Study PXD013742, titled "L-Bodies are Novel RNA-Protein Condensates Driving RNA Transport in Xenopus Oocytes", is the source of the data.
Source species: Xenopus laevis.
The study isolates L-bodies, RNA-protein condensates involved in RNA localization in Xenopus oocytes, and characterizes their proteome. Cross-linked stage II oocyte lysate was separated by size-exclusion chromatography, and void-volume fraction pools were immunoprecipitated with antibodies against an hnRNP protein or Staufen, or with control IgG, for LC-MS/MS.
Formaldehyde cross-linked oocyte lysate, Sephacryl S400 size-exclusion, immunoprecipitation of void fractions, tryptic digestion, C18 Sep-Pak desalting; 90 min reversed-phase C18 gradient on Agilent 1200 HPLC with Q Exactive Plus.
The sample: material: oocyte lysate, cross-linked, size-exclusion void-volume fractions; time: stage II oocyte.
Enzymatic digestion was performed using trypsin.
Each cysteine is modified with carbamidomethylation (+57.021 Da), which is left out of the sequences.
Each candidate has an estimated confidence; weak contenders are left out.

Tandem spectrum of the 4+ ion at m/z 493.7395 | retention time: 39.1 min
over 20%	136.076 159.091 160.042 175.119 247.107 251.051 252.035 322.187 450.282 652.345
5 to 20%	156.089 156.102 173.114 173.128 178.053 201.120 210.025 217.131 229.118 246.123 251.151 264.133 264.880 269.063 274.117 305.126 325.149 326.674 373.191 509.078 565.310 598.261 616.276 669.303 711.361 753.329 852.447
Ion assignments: imm Y (136.076); imm W (159.091); y1 (175.119); y3-NH3 2+ (217.131); int(VE) (229.118); a2 (264.133); b2-H2O (274.117); y2 (322.187); y5 2+ (326.674); b3-H2O (373.191); y3 (450.282); y4 (565.310); b5-H2O (616.276); y5 (652.345); b6-H2O (753.329)
ID: QYVENHWYSLSDKFR
Estimated confidence: strong, 90%
Chemical formula: C91H126N24O26 | Calculated monoisotopic mass: 1970.9275 Da | Cleavages seen: 5 of 14 | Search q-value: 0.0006 | Protein: Importin-9 (ipo9.S, A0A1L8H7C4) | Residues: 78-92 | Order not shown by the fragments: Q1-L10